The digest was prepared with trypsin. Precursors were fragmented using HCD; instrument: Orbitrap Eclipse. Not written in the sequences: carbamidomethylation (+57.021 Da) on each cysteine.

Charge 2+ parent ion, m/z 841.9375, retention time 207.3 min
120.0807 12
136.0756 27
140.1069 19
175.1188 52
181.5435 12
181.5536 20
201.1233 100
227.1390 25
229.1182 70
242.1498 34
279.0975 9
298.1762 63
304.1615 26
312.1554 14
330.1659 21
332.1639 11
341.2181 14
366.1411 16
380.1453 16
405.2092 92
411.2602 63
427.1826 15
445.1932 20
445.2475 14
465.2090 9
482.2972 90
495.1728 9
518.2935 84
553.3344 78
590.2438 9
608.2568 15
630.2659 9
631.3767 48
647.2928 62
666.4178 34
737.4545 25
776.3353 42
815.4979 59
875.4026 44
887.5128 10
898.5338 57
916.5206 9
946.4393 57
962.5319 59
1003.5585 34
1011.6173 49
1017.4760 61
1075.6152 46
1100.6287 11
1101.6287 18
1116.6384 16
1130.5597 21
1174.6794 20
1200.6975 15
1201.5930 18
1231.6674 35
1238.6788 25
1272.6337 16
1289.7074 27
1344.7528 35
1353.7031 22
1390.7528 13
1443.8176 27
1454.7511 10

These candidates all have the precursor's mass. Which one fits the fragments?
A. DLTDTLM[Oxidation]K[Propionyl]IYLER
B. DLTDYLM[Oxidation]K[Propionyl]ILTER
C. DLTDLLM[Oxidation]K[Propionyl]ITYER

Option B: DLTDYLM[Oxidation]K[Propionyl]ILTER.

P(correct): 90%
Fragment annotation: y1+ +R at 175.1188; y2+ +E at 304.1615; y3+ +T at 405.2092; y4+ +L at 518.2935; y5+ +I at 631.3767; y6+ +K[Propionyl] at 815.4979; y7+ +M[Oxidation] at 962.5319; y8+ +L at 1075.6152; y9+ +Y at 1238.6788; y10+ +D at 1353.7031; y11+ +T at 1454.7511; b2+ +DL at 229.1182; b3+ +T at 330.1659; b4+ +D at 445.1932; b5+ +Y at 608.2568; y7-CH4SO+ at 898.5338; y8-CH4SO+ at 1011.6173; y9-CH4SO+ at 1174.6794; y10-CH4SO+ at 1289.7074; y11-CH4SO+ at 1390.7528; b3-H2O+ at 312.1554; b4-H2O+ at 427.1826; b5-H2O+ at 590.2438; a2+ at 201.1233; TDY internal at 380.1453; LM[Oxidation]K[Propionyl] internal at 445.2475; imm. Y at 136.0756